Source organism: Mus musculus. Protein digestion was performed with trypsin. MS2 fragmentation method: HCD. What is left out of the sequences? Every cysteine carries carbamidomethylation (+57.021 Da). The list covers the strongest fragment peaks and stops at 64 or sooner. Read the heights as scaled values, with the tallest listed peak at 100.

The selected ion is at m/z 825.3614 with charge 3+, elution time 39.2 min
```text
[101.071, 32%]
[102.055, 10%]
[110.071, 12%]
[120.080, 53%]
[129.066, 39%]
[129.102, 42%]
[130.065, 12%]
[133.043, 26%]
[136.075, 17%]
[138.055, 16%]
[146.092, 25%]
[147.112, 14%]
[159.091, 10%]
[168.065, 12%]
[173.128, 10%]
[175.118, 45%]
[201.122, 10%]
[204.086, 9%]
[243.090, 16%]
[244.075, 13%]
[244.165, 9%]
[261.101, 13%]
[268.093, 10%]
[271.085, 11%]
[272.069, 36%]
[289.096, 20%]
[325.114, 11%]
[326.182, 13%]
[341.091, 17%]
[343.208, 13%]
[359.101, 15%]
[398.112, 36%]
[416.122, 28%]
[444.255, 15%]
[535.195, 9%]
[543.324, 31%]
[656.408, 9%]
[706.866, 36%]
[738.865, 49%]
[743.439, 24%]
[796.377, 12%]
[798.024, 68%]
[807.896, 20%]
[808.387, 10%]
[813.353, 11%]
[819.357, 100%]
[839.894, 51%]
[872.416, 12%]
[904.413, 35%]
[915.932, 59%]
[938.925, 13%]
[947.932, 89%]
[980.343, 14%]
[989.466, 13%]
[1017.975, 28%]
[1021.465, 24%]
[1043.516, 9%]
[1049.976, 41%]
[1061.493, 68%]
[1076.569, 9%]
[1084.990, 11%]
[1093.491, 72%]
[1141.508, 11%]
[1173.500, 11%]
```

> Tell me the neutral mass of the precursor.
2473.062 Da, the result of (m/z minus 1.00728) times 3.

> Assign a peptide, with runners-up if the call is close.
1) QCSGFSESDERDWM[Oxidation]SIVTPAR (99%)

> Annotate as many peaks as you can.
a_1+ = 101.071, immonium E = 102.055, immonium F = 120.080, immonium C(cam) = 133.043, immonium W = 159.091, internal-SI-CO = 173.128, y_1+ = 175.118, internal-SI = 201.122, a_2+ = 261.101, b_2-H2O+ = 271.085, b_2-NH3+ = 272.069, b_2+ = 289.096, y_3-NH3+ = 326.182, y_3+ = 343.208, b_3-NH3+ = 359.101, b_4-NH3+ = 416.122, y_4+ = 444.255, y_5+ = 543.324, y_6+ = 656.408, y_12-CH4SO++ = 706.866, y_12++ = 738.865, y_7+ = 743.439, y_13++ = 796.377, y_14-CH4SO++ = 807.896, precursor-H2O+++ = 819.357, y_14++ = 839.894, y_15-CH4SO++ = 872.416, y_15++ = 904.413, y_16-CH4SO++ = 915.932, y_16-H2O++ = 938.925, y_16++ = 947.932, b_9-H2O+ = 980.343, y_17-CH4SO++ = 989.466, y_18-CH4SO++ = 1017.975, y_17++ = 1021.465, y_18++ = 1049.976, y_19-CH4SO++ = 1061.493, y_19++ = 1093.491, y_20-CH4SO++ = 1141.508, y_20++ = 1173.500

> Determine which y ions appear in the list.
y1, y3, y4, y5, y6, y7, y12, y13, y14, y15, y16, y17, y18, y19 and y20.